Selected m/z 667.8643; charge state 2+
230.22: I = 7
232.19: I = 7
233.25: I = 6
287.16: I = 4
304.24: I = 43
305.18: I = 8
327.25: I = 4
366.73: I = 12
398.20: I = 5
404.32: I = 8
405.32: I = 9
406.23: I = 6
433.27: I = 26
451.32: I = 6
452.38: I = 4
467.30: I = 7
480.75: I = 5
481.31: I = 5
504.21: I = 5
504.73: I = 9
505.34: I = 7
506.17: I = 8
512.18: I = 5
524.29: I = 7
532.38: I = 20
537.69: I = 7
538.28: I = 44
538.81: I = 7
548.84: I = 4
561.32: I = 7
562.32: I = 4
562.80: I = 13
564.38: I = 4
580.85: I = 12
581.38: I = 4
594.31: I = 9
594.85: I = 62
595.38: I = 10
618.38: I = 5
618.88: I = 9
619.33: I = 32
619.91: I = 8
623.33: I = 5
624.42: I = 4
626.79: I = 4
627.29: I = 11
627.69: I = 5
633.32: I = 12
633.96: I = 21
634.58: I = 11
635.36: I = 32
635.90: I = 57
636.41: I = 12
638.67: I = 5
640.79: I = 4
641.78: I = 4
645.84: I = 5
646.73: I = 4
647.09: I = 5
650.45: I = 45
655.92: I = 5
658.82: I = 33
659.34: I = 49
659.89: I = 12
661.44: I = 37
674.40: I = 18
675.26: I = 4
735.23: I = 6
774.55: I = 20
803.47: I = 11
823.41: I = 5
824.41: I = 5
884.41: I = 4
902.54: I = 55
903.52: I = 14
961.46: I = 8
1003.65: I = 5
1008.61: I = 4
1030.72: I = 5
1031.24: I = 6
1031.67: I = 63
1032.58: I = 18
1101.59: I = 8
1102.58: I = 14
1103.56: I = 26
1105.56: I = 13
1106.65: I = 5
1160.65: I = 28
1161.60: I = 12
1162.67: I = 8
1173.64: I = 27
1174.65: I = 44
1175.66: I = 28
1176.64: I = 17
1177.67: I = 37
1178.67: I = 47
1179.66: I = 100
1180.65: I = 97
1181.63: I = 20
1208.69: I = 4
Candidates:
#1 [+304.2071]-QVELQEER (0.90)
#2 [+304.2071]-LNELQEER (0.05)
Another sequence also explains some of the peaks.
Chemical formula: C50[13C]7H96N14[15N]2O20
Calculated mass: 1333.7162 Da
Mass error: -1.6 ppm
Matched intensity: 28%
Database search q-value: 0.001
Observed mass: 1333.714 Da
Ions assigned, taking the likeliest candidate: 1031.67 = b6; 902.54 = y7; 659.34 = precursor-H2O²⁺; 304.24 = y2; 661.44 = b3; 1160.65 = b7; 433.27 = y3 or b1; 774.55 = b4; 532.38 = b2; 674.40 = y5; 1032.58 = b6 isotope; 903.52 = y7 isotope; 633.32 = a3; 1161.60 = b7 isotope; 803.47 = y6; 405.32 = a1; 561.32 = y4; 1003.65 = a6; 675.26 = y5 isotope; 287.16 = y2-NH3

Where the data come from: The biological source of the sample is Homo sapiens. Sample details: strain: Ramos; material: cells; extract: streptavidin enrichment of probe-labelled proteins (protein-directed ABPP); method: TMT multiplex, MS3, Orbitrap; multiplexed conditions: DMSO or competitors FWG-1A, FWG-1B, FWG-2A, FWG-2B (50 µM, 3 h) followed by alkyne probes FWG-3A, FWG-3B, FWG-4A, FWG-4B (10 µM, 1 h); fraction: 03. Cleaved with trypsin. Fragmentation: CID. Fragment masses are of low resolution, good to about 0.5 m/z.